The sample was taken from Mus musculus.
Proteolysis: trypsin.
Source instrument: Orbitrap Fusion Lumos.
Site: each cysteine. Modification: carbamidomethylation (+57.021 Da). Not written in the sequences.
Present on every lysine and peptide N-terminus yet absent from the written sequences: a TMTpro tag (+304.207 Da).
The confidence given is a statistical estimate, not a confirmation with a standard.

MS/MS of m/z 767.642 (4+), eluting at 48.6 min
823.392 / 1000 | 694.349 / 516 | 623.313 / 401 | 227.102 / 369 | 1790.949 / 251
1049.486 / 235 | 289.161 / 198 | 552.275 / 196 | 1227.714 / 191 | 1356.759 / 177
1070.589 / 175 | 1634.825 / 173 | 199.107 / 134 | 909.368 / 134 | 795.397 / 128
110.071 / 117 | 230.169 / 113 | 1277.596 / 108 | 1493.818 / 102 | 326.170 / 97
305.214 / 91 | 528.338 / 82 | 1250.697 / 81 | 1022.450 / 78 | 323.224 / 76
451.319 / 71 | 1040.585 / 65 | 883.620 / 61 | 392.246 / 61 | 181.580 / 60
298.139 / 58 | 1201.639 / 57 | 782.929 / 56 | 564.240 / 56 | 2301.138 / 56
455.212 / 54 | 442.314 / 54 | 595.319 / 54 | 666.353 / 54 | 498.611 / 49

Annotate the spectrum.
- 451.319: y1 +K
- 883.620: y2 +K
- 442.314: y2++
- 528.338: y4++ +GD
- 1227.714: y6 +GD
- 1356.759: y7 +E
- 1493.818: y8 +H
- 498.611: y8+++
- 782.929: y9++ +A
- 1790.949: y11 +PE
- 392.246: b1 +S
- 552.275: b2 +C
- 623.313: b3 +A
- 694.349: b4 +A
- 823.392: b5 +E
- 1049.486: b7 +PE
- 1277.596: b9 +VE
- 595.319: a3
- 666.353: a4
- 795.397: a5
- 199.107: int EP-CO
- 227.102: int EP
- 298.139: int AEP
- 326.170: int PEV
- 455.212: int EPEV
- 564.240: int PEAHE
- 110.071: immonium H
- 305.214: cleaved tag

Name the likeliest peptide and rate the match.
#1 SCAAEPEVEPEAHEGDGDKK (confidence 0.99)

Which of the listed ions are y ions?
y1, y2, y4, y6, y7, y8, y9 and y11.

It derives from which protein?
Hepatoma-derived growth factor (Hdgf, P51859), residues 107 to 126.